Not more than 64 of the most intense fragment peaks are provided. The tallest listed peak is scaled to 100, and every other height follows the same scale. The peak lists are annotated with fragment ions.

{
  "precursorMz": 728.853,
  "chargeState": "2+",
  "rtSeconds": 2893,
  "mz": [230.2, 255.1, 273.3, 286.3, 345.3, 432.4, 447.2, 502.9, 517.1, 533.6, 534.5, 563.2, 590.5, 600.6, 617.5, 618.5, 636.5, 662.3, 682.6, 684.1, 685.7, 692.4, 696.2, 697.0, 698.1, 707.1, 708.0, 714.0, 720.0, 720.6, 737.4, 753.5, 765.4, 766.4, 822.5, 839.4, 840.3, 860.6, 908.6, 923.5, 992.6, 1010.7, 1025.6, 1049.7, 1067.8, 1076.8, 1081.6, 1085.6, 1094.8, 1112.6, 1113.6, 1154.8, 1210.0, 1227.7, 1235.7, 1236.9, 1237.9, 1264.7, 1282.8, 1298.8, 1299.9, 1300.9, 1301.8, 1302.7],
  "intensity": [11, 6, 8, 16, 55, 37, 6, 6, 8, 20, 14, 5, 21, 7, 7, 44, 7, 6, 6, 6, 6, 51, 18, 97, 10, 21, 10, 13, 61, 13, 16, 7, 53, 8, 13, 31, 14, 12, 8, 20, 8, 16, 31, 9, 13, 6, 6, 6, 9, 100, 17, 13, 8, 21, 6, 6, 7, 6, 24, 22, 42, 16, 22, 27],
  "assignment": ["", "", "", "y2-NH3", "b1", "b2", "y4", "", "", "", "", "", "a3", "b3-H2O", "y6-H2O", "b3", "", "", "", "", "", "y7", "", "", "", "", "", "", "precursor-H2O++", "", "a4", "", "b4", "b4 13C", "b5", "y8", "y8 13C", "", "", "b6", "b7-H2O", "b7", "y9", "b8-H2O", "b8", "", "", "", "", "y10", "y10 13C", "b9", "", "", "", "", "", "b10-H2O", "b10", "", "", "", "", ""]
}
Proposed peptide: (tmt)-N(deam)SWFGTSGSQR (very high)
PTMs: a TMT 6/10/11-plex tag on the N-terminus and deamidation on N1 | Elemental formula: C60[13C]4H94N17[15N]O21 | Calculated monoisotopic mass: 1455.6945 Da | Bonds covered: 10 of 10 | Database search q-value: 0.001 | Taxon: Mus musculus | Residues whose order the peaks leave open: none

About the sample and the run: The origin of the sample is Mus musculus. Cross-sectional aging study of hearts from genetically diverse Diversity Outbred mice at 6, 12 and 18 months of age, combining transcriptome and TMT proteome data to find age-related changes and genetic loci modulating them. Ten mice of mixed age and sex were labelled per TMT 10-plex batch, and each batch was fractionated. Sample details: strain: Diversity Outbred; material: heart; mixed in run: 10 mice of ages 6, 12 and 18 months, both sexes. Protein digestion was performed with trypsin. Mass spectrometer Orbitrap Fusion, fragmentation CID. Low-resolution MS/MS; allow 0.5 m/z on fragment masses.